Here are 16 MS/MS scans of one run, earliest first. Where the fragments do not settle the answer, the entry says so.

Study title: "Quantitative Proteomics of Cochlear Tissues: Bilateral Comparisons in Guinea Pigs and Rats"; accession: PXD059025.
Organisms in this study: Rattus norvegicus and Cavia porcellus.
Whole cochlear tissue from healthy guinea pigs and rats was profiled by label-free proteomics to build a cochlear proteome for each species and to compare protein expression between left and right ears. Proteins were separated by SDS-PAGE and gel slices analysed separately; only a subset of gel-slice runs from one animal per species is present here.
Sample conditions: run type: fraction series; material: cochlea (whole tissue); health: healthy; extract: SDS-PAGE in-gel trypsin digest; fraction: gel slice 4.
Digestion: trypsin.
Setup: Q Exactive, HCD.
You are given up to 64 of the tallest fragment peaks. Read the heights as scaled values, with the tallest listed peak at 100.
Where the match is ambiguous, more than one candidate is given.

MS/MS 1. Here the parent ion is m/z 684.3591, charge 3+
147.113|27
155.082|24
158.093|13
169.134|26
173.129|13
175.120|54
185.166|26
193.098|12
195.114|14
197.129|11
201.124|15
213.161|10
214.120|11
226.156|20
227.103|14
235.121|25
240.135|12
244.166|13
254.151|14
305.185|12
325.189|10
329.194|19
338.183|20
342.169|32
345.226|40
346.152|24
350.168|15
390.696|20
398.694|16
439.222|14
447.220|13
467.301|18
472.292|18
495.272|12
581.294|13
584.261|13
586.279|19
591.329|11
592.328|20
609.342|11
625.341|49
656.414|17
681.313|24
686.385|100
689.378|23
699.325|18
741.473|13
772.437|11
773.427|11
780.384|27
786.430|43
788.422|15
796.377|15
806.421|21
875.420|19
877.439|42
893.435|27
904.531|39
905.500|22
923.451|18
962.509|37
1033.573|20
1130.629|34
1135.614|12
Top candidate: VTHPGVASGVGPVPPP(ox)PC(cam)PGR (possible); alternatively VTHPGVASGVGP(ox)VPPPPC(cam)PGR (unlikely)
Peak labels for the first candidate:
| m/z | ion |
|---|---|
| 175.120 | y1+ |
| 329.194 | y3+ |
| 586.279 | y5+ |
| 699.325 | y6+ |
| 350.168 | y6++ |
| 796.377 | y7+ |
| 398.694 | y7++ |
| 893.435 | y8+ |
| 447.220 | y8++ |
| 201.124 | b2+ |
| 338.183 | b3+ |
| 591.329 | b6+ |
| 806.421 | b9+ |
| 962.509 | b11+ |
| 158.093 | y1-NH3+ |
| 173.129 | a2+ |
| 214.120 | internal-GVG |
| 254.151 | internal-PGV |
| 325.189 | internal-PGVA |

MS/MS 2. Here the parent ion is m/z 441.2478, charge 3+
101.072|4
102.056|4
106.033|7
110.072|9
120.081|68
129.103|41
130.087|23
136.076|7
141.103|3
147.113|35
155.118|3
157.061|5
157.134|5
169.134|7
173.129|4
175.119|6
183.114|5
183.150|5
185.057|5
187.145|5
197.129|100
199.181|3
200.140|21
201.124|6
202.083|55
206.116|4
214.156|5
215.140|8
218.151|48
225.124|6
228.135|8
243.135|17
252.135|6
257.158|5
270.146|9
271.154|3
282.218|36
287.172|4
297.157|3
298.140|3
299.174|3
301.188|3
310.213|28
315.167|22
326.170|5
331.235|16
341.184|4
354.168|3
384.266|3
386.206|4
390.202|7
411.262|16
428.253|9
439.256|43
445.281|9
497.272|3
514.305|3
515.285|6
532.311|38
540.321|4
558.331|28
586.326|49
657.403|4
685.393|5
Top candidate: SLNLSNNRLYK (likely); alternatively LSEKRM(ox)TEIAK (unlikely)
Peak labels for the first candidate:
| m/z | ion |
|---|---|
| 147.113 | y1+ |
| 201.124 | b2+ |
| 315.167 | b3+ |
| 428.253 | b4+ |
| 515.285 | b5+ |
| 129.103 | y1-H2O+ |
| 130.087 | y1-NH3+ |
| 183.114 | b2-H2O+ |
| 297.157 | b3-H2O+ |
| 298.140 | b3-NH3+ |
| 497.272 | b5-H2O+ |
| 173.129 | a2+ |
| 287.172 | a3+ |
| 136.076 | imm(Y) |

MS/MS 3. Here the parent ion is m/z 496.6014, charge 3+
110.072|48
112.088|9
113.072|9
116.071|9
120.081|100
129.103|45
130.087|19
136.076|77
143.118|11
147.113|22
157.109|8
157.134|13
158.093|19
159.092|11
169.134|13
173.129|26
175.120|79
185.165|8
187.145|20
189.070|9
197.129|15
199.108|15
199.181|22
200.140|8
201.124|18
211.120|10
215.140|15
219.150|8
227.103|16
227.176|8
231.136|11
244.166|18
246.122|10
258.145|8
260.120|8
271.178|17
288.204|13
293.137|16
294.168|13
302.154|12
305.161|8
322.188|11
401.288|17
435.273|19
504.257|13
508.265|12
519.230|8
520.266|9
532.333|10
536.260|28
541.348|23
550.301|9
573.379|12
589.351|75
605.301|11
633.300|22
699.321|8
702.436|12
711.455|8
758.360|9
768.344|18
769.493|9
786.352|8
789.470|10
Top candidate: RHP(ox)EYSIGMLLR (likely)
Peak labels:
| m/z | ion |
|---|---|
| 175.120 | y1+ |
| 288.204 | y2+ |
| 401.288 | y3+ |
| 532.333 | y4+ |
| 589.351 | y5+ |
| 702.436 | y6+ |
| 789.470 | y7+ |
| 294.168 | b2+ |
| 536.260 | b4+ |
| 699.321 | b5+ |
| 786.352 | b6+ |
| 157.109 | y1-H2O+ |
| 158.093 | y1-NH3+ |
| 271.178 | y2-NH3+ |
| 519.230 | b4-NH3+ |
| 260.120 | b4-NH3++ |
| 768.344 | b6-H2O+ |
| 508.265 | a4+ |
| 758.360 | a6+ |
| 258.145 | internal-SIG |
| 302.154 | internal-IGM |
| 110.072 | imm(H) |
| 112.088 | imm(R-NH3) |
| 136.076 | imm(Y) |

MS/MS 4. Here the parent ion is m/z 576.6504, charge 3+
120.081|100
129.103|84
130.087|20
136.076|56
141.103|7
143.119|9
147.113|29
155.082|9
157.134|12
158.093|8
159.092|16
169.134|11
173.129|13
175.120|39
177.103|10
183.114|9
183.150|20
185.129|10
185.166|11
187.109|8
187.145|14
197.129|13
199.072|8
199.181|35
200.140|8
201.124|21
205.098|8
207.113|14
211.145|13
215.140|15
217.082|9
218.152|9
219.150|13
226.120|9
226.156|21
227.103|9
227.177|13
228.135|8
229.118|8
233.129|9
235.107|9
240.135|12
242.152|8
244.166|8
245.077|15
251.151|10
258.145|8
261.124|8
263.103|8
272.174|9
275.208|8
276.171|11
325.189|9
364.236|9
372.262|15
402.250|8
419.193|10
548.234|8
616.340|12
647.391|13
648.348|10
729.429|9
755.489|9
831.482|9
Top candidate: (cam)-VFDELQPLIDEPKK (likely)
Peak labels:
| m/z | ion |
|---|---|
| 147.113 | y1+ |
| 275.208 | y2+ |
| 372.262 | y3+ |
| 251.151 | y4++ |
| 616.340 | y5+ |
| 729.429 | y6+ |
| 419.193 | b3+ |
| 548.234 | b4+ |
| 130.087 | y1-NH3+ |
| 242.152 | y4-H2O++ |
| 129.103 | a1+ |
| 276.171 | a2+ |
| 120.081 | imm(F) |

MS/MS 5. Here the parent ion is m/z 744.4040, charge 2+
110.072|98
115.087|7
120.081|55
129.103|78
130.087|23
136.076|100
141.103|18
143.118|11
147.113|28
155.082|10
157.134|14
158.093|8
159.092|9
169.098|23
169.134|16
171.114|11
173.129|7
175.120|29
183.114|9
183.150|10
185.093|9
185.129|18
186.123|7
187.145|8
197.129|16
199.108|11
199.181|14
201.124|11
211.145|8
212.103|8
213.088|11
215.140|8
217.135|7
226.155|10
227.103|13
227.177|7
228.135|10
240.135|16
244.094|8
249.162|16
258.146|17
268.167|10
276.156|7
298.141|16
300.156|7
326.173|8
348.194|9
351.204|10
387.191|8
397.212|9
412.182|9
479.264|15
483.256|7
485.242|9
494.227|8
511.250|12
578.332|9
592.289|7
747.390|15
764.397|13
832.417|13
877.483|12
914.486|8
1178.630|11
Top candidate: VPAENVLGEVGAGFK with an M+1 precursor (confident)
Chemical formula: C67H107N17O21; Source protein: Very long-chain specific acyl-CoA dehydrogenase, mitochondrial (ACADVL, H0VVY4)
Peak labels:
| m/z | ion |
|---|---|
| 147.113 | y1+ |
| 351.204 | y3+ |
| 479.264 | y5+ |
| 578.332 | y6+ |
| 764.397 | y8+ |
| 877.483 | y9+ |
| 197.129 | b2+ |
| 268.167 | b3+ |
| 397.212 | b4+ |
| 511.250 | b5+ |
| 129.103 | y1-H2O+ |
| 130.087 | y1-NH3+ |
| 494.227 | b5-NH3+ |
| 169.134 | a2+ |
| 483.256 | a5+ |
| 228.135 | internal-VGA |
| 298.141 | internal-PAE |
| 300.156 | internal-LGE |
| 412.182 | internal-PAEN |
| 120.081 | imm(F) |

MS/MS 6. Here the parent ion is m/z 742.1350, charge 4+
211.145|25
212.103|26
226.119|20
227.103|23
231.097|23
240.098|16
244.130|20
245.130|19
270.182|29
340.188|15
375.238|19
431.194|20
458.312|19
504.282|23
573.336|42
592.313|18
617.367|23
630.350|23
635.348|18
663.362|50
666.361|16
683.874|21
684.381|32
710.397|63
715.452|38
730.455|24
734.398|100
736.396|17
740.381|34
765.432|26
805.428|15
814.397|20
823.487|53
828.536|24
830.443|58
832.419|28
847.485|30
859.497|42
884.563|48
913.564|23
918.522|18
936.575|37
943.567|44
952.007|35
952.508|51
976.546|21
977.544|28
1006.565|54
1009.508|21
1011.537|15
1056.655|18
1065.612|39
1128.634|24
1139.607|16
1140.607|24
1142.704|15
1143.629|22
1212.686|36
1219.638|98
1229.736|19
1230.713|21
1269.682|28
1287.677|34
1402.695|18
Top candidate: VVHAANAALAAFNAQNN(deam)GSHFELLEISR (likely); alternatively VVHAANAALAAFN(deam)AQNNGSHFELLEISR (unlikely); alternatively VVHAANAALAAFNAQN(deam)NGSHFELLEISR (unlikely)
Peak labels for the first candidate:
| m/z | ion |
|---|---|
| 375.238 | y3+ |
| 504.282 | y4+ |
| 617.367 | y5+ |
| 730.455 | y6+ |
| 859.497 | y7+ |
| 1006.565 | y8+ |
| 1143.629 | y9+ |
| 1287.677 | y11+ |
| 1402.695 | y12+ |
| 663.362 | b7+ |
| 734.398 | b8+ |
| 847.485 | b9+ |
| 918.522 | b10+ |
| 244.130 | y4-NH3++ |
| 814.397 | y14-NH3++ |

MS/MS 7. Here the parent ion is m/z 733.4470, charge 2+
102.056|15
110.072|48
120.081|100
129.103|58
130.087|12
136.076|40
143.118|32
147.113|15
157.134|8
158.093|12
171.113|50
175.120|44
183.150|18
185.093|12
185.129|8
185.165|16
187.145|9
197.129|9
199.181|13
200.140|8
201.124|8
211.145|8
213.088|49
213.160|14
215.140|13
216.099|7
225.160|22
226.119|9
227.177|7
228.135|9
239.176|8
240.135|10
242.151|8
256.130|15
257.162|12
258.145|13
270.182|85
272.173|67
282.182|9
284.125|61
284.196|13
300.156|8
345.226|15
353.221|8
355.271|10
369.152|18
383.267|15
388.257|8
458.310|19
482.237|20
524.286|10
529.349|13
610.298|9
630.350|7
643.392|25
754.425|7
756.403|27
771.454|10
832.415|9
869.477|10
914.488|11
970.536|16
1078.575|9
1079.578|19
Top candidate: GLVLITLSQH(ox)LQK (likely)
Peak labels:
| m/z | ion |
|---|---|
| 147.113 | y1+ |
| 388.257 | y3+ |
| 756.403 | y6+ |
| 970.536 | y8+ |
| 171.113 | b2+ |
| 270.182 | b3+ |
| 383.267 | b4+ |
| 129.103 | y1-H2O+ |
| 130.087 | y1-NH3+ |
| 257.162 | y2-H2O+ |
| 258.145 | y2-NH3+ |
| 524.286 | y4-NH3+ |
| 143.118 | a2+ |
| 355.271 | a4+ |
| 369.152 | internal-SQH(ox) |
| 482.237 | internal-LSQH(ox) |
| 110.072 | imm(H) |

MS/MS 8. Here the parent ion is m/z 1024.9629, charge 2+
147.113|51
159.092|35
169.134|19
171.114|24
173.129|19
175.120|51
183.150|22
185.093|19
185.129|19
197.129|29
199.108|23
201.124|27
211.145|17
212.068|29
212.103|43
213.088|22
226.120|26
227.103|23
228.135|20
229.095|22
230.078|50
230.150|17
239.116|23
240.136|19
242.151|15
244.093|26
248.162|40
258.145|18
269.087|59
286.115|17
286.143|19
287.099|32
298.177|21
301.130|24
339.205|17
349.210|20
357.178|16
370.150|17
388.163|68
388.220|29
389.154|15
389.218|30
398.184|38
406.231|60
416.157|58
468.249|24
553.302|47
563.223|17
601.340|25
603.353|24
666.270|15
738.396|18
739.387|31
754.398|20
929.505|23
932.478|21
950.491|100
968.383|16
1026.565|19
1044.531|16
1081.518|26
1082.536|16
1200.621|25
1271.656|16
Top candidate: NN(deam)GFFSYHMPNWFGTTK (likely); alternatively N(deam)NGFFSYHMPNWFGTTK (unlikely)
Peak labels for the first candidate:
| m/z | ion |
|---|---|
| 147.113 | y1+ |
| 248.162 | y2+ |
| 349.210 | y3+ |
| 406.231 | y4+ |
| 553.302 | y5+ |
| 739.387 | y6+ |
| 1081.518 | y9+ |
| 230.078 | b2+ |
| 287.099 | b3+ |
| 968.383 | b8+ |
| 230.150 | y2-H2O+ |
| 388.220 | y4-H2O+ |
| 932.478 | y8-H2O+ |
| 212.068 | b2-H2O+ |
| 269.087 | b3-H2O+ |
| 416.157 | b4-H2O+ |
| 563.223 | b5-H2O+ |
| 212.103 | internal-PN |
| 301.130 | internal-YH |
| 370.150 | internal-SYH-H2O |
| 388.163 | internal-SYH |
| 398.184 | internal-PNW |
| 159.092 | imm(W) |

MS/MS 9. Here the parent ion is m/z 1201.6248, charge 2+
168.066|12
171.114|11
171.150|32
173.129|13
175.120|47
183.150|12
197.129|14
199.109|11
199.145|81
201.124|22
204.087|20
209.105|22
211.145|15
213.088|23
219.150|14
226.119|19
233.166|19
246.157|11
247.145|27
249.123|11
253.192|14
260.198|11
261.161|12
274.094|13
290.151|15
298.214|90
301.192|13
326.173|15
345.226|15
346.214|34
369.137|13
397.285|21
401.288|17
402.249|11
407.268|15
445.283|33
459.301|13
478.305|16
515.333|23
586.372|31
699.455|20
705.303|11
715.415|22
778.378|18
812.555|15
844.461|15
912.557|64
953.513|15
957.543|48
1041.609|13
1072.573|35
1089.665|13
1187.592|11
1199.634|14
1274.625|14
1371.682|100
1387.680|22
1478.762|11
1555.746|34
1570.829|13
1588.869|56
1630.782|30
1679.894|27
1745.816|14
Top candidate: VVVVFIDGW(ox)PSDDIEEAGIVAR (possible); alternatively VVVVFIDGWP(ox)SDDIEEAGIVAR (unlikely)
Peak labels for the first candidate:
| m/z | ion |
|---|---|
| 175.120 | y1+ |
| 246.157 | y2+ |
| 345.226 | y3+ |
| 515.333 | y5+ |
| 586.372 | y6+ |
| 715.415 | y7+ |
| 844.461 | y8+ |
| 957.543 | y9+ |
| 1072.573 | y10+ |
| 1187.592 | y11+ |
| 1274.625 | y12+ |
| 1371.682 | y13+ |
| 1630.782 | y15+ |
| 1745.816 | y16+ |
| 199.145 | b2+ |
| 298.214 | b3+ |
| 397.285 | b4+ |
| 1555.746 | y14-H2O+ |
| 778.378 | y14-H2O++ |
| 171.150 | a2+ |
| 171.114 | internal-GI |
| 219.150 | internal-VF-CO |
| 233.166 | internal-FI-CO |
| 247.145 | internal-VF |
| 261.161 | internal-FI |
| 346.214 | internal-VVF |
| 445.283 | internal-VVVF |
| 459.301 | internal-VVFI |

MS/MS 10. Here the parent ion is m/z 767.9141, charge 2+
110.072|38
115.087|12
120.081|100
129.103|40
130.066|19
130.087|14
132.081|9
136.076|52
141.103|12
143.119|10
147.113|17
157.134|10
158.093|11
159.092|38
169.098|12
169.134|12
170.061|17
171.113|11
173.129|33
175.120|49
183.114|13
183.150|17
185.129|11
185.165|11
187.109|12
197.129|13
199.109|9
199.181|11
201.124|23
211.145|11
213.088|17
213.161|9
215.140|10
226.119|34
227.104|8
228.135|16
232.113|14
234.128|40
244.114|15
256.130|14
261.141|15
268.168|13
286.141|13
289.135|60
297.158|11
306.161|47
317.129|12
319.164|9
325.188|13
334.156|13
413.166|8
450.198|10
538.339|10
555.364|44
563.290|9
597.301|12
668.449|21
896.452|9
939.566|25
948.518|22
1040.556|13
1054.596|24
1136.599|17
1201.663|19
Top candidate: WFFN(deam)GDVLPVALR (likely)
Peak labels:
| m/z | ion |
|---|---|
| 175.120 | y1+ |
| 555.364 | y5+ |
| 668.449 | y6+ |
| 939.566 | y9+ |
| 1054.596 | y10+ |
| 1201.663 | y11+ |
| 334.156 | b2+ |
| 158.093 | y1-NH3+ |
| 538.339 | y5-NH3+ |
| 306.161 | a2+ |
| 268.168 | internal-PVA |
| 120.081 | imm(F) |
| 159.092 | imm(W) |

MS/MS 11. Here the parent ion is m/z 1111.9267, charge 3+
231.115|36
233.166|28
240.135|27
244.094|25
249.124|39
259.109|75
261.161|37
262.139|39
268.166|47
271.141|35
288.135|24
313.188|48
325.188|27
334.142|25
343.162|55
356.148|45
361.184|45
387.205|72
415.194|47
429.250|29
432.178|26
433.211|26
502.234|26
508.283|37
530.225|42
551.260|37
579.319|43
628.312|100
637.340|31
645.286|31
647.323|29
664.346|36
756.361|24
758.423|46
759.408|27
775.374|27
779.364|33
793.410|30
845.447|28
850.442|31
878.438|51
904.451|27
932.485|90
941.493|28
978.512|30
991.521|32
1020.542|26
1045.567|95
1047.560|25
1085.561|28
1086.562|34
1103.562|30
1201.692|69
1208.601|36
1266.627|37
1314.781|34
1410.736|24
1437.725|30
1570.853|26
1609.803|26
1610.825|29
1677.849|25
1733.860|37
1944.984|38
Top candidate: EFGVNVFIVSVAKPIPE(cam)ELGMVQDVAFVDK (unlikely); alternatively EFGVNVFIVSVAKPIPEE(cam)LGMVQDVAFVDK (unlikely)
Peak labels for the first candidate:
| m/z | ion |
|---|---|
| 262.139 | y2+ |
| 508.283 | y4+ |
| 579.319 | y5+ |
| 793.410 | y7+ |
| 1020.542 | y9+ |
| 1208.601 | y11+ |
| 1733.860 | y15+ |
| 334.142 | b3+ |
| 433.211 | b4+ |
| 904.451 | y8-NH3+ |
| 259.109 | b2-H2O+ |
| 415.194 | b4-H2O+ |
| 530.225 | b5-NH3+ |
| 628.312 | b6-H2O+ |
| 775.374 | b7-H2O+ |
| 249.124 | a2+ |
| 271.141 | internal-GVN |
| 313.188 | internal-VNV |
| 343.162 | internal-VQD |

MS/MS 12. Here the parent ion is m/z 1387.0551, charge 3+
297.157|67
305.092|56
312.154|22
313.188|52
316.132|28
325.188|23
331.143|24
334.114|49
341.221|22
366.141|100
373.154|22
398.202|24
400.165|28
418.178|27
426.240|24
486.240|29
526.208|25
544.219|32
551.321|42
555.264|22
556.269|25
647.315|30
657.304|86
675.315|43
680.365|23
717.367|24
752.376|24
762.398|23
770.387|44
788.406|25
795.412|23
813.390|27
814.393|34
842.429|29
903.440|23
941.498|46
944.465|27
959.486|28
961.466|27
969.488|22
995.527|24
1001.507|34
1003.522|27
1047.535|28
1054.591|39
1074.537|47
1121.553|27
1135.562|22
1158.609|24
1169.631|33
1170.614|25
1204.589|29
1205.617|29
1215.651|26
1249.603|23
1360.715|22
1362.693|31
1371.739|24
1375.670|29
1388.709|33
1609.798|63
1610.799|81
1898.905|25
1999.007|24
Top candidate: SC(cam)GLSGLLPAQTSLEYALLDAVTQQEKDDLVYQYLQK with an M+1 precursor (likely)
Peak labels:
| m/z | ion |
|---|---|
| 551.321 | y4+ |
| 842.429 | y6+ |
| 941.498 | y7+ |
| 1054.591 | y8+ |
| 1169.631 | y9+ |
| 1205.617 | y20++ |
| 305.092 | b3+ |
| 418.178 | b4+ |
| 675.315 | b7+ |
| 788.406 | b8+ |
| 762.398 | y12-H2O++ |
| 400.165 | b4-H2O+ |
| 544.219 | b6-H2O+ |
| 657.304 | b7-H2O+ |
| 770.387 | b8-H2O+ |
| 647.315 | a7+ |
| 297.157 | internal-PAQ |
| 331.143 | internal-C(cam)GL |
| 398.202 | internal-PAQT |

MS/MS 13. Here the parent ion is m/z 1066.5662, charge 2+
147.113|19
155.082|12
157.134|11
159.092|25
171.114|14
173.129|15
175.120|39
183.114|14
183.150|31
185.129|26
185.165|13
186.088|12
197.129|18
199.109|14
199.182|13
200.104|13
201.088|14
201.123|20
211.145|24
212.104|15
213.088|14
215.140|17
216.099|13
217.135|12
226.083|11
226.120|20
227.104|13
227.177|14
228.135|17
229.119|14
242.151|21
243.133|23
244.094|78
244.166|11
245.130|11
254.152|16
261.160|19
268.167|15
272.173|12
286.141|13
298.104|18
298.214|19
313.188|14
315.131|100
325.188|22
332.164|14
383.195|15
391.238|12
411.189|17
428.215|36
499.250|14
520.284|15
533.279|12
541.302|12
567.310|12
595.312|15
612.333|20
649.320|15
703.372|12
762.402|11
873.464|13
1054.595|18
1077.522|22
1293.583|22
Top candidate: NEALIALLSEGEELEELMK with an M+1 precursor (probable)
Chemical formula: C92H155N21O34S; Source protein: Plastin 1 (PLS1, H0V0A8)
Peak labels:
| m/z | ion |
|---|---|
| 147.113 | y1+ |
| 391.238 | y3+ |
| 520.284 | y4+ |
| 649.320 | y5+ |
| 762.402 | y6+ |
| 1077.522 | y9+ |
| 1293.583 | y11+ |
| 244.094 | b2+ |
| 315.131 | b3+ |
| 428.215 | b4+ |
| 541.302 | b5+ |
| 612.333 | b6+ |
| 1054.595 | b10+ |
| 226.083 | b2-H2O+ |
| 298.104 | b3-NH3+ |
| 411.189 | b4-NH3+ |
| 595.312 | b6-NH3+ |
| 216.099 | a2+ |
| 298.214 | internal-ALI |

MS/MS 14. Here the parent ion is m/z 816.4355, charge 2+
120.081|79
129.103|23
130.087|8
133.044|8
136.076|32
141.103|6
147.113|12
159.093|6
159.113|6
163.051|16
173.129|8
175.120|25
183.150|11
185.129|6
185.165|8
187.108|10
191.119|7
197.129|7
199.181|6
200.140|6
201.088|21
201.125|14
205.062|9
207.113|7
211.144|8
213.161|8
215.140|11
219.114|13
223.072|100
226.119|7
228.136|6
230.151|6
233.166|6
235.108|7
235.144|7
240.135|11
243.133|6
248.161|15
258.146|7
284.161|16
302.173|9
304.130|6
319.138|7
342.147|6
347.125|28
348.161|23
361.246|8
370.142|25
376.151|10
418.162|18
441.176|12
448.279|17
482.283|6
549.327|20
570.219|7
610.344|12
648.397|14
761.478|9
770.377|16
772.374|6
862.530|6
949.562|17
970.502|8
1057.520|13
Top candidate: AEFAEISTIVTSLTK plus a sodium ion in place of a proton (+21.982 Da), site not determined (probable)
Source protein: Albumin (ALB, Q6WDN9)
Peak labels:
| m/z | ion |
|---|---|
| 147.113 | y1+ |
| 248.161 | y2+ |
| 361.246 | y3+ |
| 448.279 | y4+ |
| 549.327 | y5+ |
| 648.397 | y6+ |
| 761.478 | y7+ |
| 862.530 | y8+ |
| 949.562 | y9+ |
| 223.072 | b2+ |
| 370.142 | b3+ |
| 441.176 | b4+ |
| 570.219 | b5+ |
| 129.103 | y1-H2O+ |
| 130.087 | y1-NH3+ |
| 230.151 | y2-H2O+ |
| 205.062 | b2-H2O+ |
| 342.147 | a3+ |
| 173.129 | internal-IS-CO |
| 185.165 | internal-IV-CO |
| 191.119 | internal-FA-CO |
| 197.129 | internal-TI-H2O |
| 201.088 | internal-AE |
| 201.125 | internal-IS |
| 213.161 | internal-IV |
| 215.140 | internal-TI |
| 219.114 | internal-FA |
| 243.133 | internal-EI |
| 284.161 | internal-IST-H2O |
| 302.173 | internal-IST |
| 120.081 | imm(F) |

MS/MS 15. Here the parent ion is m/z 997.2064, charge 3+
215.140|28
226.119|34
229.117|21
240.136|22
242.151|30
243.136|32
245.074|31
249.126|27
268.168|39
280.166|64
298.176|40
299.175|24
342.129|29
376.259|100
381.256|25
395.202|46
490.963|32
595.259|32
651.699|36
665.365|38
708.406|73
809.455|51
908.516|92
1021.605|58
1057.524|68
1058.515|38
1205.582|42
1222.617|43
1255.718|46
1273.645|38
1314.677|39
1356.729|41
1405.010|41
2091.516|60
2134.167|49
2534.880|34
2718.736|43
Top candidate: VIHSDLQGGNNSPVTLTAYIVTSLLGYR with an M+1 precursor (likely)
Peak labels:
| m/z | ion |
|---|---|
| 395.202 | y3+ |
| 708.406 | y6+ |
| 809.455 | y7+ |
| 908.516 | y8+ |
| 1021.605 | y9+ |
| 1255.718 | y11+ |
| 1356.729 | y12+ |
| 665.365 | b6+ |
| 280.166 | internal-PVT-H2O |
| 298.176 | internal-PVT |

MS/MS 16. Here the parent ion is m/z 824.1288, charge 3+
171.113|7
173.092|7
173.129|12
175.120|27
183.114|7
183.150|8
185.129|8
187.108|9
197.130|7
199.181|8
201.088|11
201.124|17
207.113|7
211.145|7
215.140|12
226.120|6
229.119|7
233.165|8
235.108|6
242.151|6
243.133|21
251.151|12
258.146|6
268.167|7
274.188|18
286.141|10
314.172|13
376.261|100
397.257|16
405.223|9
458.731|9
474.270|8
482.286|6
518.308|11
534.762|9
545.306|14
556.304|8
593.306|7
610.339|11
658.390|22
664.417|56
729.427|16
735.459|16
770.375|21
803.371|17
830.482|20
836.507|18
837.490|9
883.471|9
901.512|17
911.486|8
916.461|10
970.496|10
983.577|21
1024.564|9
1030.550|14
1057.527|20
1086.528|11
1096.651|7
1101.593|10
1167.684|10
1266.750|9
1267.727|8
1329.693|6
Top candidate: ASGQAQM(ox)LLSTVVALFTAPGLHLK with an M+1 precursor (probable)
Chemical formula: C111H185N29O32S; Source protein: Angiotensinogen (AGT, A0A286X772)
Peak labels:
| m/z | ion |
|---|---|
| 397.257 | y3+ |
| 664.417 | y6+ |
| 735.459 | y7+ |
| 836.507 | y8+ |
| 983.577 | y9+ |
| 1096.651 | y10+ |
| 1167.684 | y11+ |
| 1266.750 | y12+ |
| 803.371 | b8+ |
| 916.461 | b9+ |
| 1086.528 | b11-H2O+ |
| 226.120 | internal-APG |
| 268.167 | internal-PGL |
| 518.308 | internal-PGLHL |